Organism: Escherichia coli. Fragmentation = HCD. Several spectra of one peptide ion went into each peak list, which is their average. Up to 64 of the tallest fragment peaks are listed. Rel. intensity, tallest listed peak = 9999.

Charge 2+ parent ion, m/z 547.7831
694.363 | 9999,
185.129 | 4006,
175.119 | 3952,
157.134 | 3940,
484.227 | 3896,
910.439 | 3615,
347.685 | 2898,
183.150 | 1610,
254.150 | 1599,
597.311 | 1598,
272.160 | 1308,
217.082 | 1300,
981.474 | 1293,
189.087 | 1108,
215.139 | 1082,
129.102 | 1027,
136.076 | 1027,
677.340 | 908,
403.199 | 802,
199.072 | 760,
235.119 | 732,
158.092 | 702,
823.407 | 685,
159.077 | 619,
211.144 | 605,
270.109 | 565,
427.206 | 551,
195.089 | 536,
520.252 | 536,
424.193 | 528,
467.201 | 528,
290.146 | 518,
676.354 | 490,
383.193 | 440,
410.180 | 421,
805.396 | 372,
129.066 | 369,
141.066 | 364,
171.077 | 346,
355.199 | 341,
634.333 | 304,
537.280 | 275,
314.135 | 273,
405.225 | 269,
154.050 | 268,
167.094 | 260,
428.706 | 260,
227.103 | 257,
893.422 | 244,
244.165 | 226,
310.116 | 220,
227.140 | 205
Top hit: LASEPIGHDR
ID confidence: near certain, 99%
Modified residues: none
Chemical formula: C46H75N15O16
Matched intensity: 86%
Protein: Aconitate hydratase A (acnA, P25516)
Species: Escherichia coli
Assignments:
141.066  internal AS-H2O
157.134  a2
158.092  y1-NH3
159.077  internal AS
167.094  internal GH-CO
175.119  y1
183.150  internal PI-CO
185.129  b2
189.087  internal SE-CO
195.089  internal GH
199.072  internal SE-H2O
211.144  internal PI
217.082  internal SE
227.103  internal EP
244.165  a3
254.150  b3-H2O
272.160  b3
290.146  y2
310.116  internal GHD
314.135  internal SEP
347.685  y6(2+)
383.193  b4-H2O
405.225  internal PIGH
410.180  y3-NH3
427.206  y3
467.201  y4-NH3
484.227  y4
520.252  internal PIGHD
597.311  y5
676.354  y6-H2O
677.340  y6-NH3
694.363  y6
823.407  y7
910.439  y8
981.474  y9